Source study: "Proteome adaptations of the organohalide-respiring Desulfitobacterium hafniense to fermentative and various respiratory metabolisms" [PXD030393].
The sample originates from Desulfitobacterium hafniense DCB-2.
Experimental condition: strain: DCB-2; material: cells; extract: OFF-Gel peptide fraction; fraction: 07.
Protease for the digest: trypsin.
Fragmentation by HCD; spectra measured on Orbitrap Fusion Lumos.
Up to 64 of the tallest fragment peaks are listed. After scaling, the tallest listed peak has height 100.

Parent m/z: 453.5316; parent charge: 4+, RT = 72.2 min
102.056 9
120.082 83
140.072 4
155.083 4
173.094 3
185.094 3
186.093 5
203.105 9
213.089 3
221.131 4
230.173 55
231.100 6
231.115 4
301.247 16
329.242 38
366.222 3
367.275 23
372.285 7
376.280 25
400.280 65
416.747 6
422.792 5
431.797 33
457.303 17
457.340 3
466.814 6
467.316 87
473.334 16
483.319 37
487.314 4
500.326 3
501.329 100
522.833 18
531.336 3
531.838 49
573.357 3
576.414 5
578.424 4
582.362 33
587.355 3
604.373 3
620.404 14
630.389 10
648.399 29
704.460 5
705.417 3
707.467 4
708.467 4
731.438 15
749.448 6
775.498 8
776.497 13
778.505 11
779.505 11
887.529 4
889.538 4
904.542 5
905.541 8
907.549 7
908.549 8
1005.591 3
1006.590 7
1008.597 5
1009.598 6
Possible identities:
#1 (+229.16)-VATFTEAEK(+229.16)K(+229.16), probability 99%
Molecular formula: C74[13C]12H142N15[15N]3O23
Calculated mass: 1810.0809 Da
Share of listed intensity explained: 81%
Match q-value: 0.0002
Residues whose order the peaks leave open: none
Fragment ions: 102.06 [immonium E], 120.08 [immonium F], 155.08 [internal AT-H2O], 173.09 [internal AT], 203.11 [internal TE-CO], 213.09 [internal TE-H2O], 230.17 [whole tag], 231.10 [internal TE], 301.25 [a1], 329.24 [b1], 367.28 [y2^2+], 372.29 [a2], 376.28 [y1], 400.28 [b2], 422.79 [y3-H2O^2+], 431.80 [y3^2+], 467.32 [y4^2+], 473.33 [a3], 483.32 [b3-H2O], 487.31 [internal EK(+229.16)], 501.33 [b3], 522.83 [y5-H2O^2+], 531.84 [y5^2+], 573.36 [y6-H2O^2+], 582.36 [y6^2+], 604.37 [parent^3+], 620.40 [a4], 630.39 [b4-H2O], 648.40 [b4], 731.44 [b5-H2O], 749.45 [b5]